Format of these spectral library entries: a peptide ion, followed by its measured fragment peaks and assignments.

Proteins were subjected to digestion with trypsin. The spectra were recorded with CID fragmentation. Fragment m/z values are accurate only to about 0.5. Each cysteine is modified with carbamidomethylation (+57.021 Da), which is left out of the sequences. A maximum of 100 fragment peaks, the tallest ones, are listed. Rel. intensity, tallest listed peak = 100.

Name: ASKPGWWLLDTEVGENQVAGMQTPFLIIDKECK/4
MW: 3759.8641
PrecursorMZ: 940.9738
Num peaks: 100
654.2 2
682.6 1
734.1 1
754.5 2
792.4 2
793.6 2
809.9 2
811.7 2
813.5 2
814.6 2
819.6 2
840.5 8 y14++
841.4 4
842.1 2
846.0 1
847.8 2
851.1 2
856.4 2
868.9 2
870.3 2
871.6 2
873.8 3
875.8 9 y15++
876.6 9
877.4 5
884.8 2
887.6 3
888.3 4
889.2 1
892.0 3
893.5 2
899.2 5
900.3 2
902.3 3
905.5 5 y7
906.3 5
906.9 3
907.9 3
909.0 2
909.9 3
911.1 6
911.9 2
914.4 7
915.4 7
916.3 6
917.4 5
918.5 3
920.0 6
920.8 10
921.7 5
922.6 5
923.4 6
924.4 100
925.6 12
926.6 8
927.6 2
928.5 3
929.5 2
932.6 1
956.8 3
968.9 1
980.5 2
988.2 2
989.7 3
996.7 2
997.7 2
1005.9 3
1009.1 2
1013.5 2
1016.0 1
1041.3 2
1042.4 2
1044.9 3
1046.3 2
1047.1 5
1047.8 2
1057.1 2
1063.0 2
1068.0 4
1069.8 2
1081.4 1
1092.1 2
1096.4 2
1111.1 2
1112.0 3
1131.3 2
1139.6 8 y20++
1140.6 7
1145.2 2
1153.7 1
1159.3 3
1166.5 2
1188.6 3
1189.7 3
1190.6 2
1210.3 1
1225.5 2
1227.9 1
1281.0 1
1289.8 2
Match confidence: confident, 99%